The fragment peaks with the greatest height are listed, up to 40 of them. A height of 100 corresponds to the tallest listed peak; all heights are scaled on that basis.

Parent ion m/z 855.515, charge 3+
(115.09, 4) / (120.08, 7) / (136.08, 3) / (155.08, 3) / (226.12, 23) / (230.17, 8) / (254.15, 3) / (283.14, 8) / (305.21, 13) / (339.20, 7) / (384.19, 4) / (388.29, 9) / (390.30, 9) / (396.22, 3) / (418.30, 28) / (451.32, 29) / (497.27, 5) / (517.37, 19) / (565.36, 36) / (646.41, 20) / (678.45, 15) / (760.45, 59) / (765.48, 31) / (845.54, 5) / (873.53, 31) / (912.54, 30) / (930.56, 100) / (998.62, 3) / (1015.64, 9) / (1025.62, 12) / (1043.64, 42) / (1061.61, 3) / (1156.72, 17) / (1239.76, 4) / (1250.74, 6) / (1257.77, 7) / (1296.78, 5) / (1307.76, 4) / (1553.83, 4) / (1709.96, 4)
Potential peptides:
1. [TMTpro]-IVENLGILTGPQLFSLNK[TMTpro] - 99%
Formula: C106[13C]14H200N24[15N]4O32
Explained intensity: 93%
Protein: Epidermal growth factor receptor kinase substrate 8-like protein 2 (Eps8l2, Q99K30)
Organism: Mus musculus
Order not shown by the fragments: P11-Q12
Explained peaks: 451.32 y1, 565.36 y2, 678.45 y3, 765.48 y4, 912.54 y5, 1025.62 y6, 1250.74 y8, 1307.76 y9, 418.30 b1, 517.37 b2, 646.41 b3, 760.45 b4, 873.53 b5, 930.56 b6, 1043.64 b7, 1156.72 b8, 1257.77 b9, 1239.76 b9-18, 1296.78 b10-18, 390.30 a1, 845.54 a5, 1015.64 a7, 155.08 internal GP, 226.12 internal PQ, 283.14 internal GPQ, 339.20 internal PQL, 384.19 internal TGPQ, 396.22 internal GPQL, 120.08 Imm-F, 305.21 tag ion

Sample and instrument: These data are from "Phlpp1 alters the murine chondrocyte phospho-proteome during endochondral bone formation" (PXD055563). Material from Mus musculus was analysed. Sample conditions: material: chondrocytes; extract: total protein (unenriched); fraction: 01. Digestion enzyme: trypsin. The mass spectrometer was Orbitrap Fusion Lumos.